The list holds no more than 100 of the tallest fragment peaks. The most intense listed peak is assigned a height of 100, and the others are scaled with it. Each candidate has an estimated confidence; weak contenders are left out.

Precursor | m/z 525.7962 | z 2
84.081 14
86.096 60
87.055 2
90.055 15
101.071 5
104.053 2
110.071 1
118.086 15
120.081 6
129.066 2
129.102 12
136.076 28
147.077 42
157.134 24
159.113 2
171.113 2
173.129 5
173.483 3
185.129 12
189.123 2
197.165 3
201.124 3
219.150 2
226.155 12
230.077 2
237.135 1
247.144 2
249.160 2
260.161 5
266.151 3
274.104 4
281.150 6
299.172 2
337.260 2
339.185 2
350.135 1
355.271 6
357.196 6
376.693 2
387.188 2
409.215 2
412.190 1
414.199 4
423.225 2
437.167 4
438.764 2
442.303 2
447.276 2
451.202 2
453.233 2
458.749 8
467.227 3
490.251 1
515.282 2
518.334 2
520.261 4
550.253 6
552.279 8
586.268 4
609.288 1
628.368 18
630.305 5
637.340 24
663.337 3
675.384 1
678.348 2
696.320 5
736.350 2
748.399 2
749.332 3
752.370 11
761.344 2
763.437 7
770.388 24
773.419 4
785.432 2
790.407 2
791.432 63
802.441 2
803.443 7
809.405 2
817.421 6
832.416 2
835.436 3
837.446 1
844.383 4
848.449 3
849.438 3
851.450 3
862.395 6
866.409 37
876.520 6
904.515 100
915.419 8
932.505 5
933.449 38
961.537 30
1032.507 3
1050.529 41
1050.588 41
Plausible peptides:
  KLISGEYIGA, 0.99
Precursor error: +2.0 ppm
Share of listed intensity explained: 52%
Bonds covered: 7 of 9
Source protein: Isovaleryl-CoA dehydrogenase, mitochondrial (IVD, P26440)
Organism: Homo sapiens
Measured neutral mass: 1049.578 Da
Ion assignments: 90.06 y1, 147.08 y2, 260.16 y3, 423.23 y4, 609.29 y6, 696.32 y7, 809.41 y8, 355.27 b3, 442.30 b4, 628.37 b6, 791.43 b7, 904.52 b8, 961.54 b9, 129.07 y2-H2O, 337.26 b3-H2O, 773.42 b7-H2O, 763.44 a7, 876.52 a8, 1050.59 p, 171.11 int(IG), 173.13 int(IS-CO), 201.12 int(IS), 274.10 int(SGE), 350.14 int(GEY), 387.19 int(ISGE), 437.17 int(SGEY), 84.08 immonium K-NH3, 86.10 immonium L/I, 136.08 immonium Y
Likely also present: ALNDPKMYV/2 at m/z 525.77, with 118.09 y1, 185.13 b2, 281.15 y2, 299.17 b3, 412.19 y3, 414.20 b4, 637.34 y5, 752.37 y6, 770.39 b7, 866.41 y7, 933.45 b8

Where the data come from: The sample comes from Homo sapiens. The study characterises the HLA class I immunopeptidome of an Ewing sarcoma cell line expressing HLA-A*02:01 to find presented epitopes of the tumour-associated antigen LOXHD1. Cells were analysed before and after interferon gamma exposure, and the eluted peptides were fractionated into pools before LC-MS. Experimental condition: run type: fraction series; strain: SK-N-MC expressing HLA-A*02:01; material: cells; health: Ewing sarcoma; treatment: untreated; extract: HLA class I peptides (bb7.2 immunoprecipitation); fraction: 8. There was no protease digestion in this experiment. These spectra were measured on Orbitrap Fusion.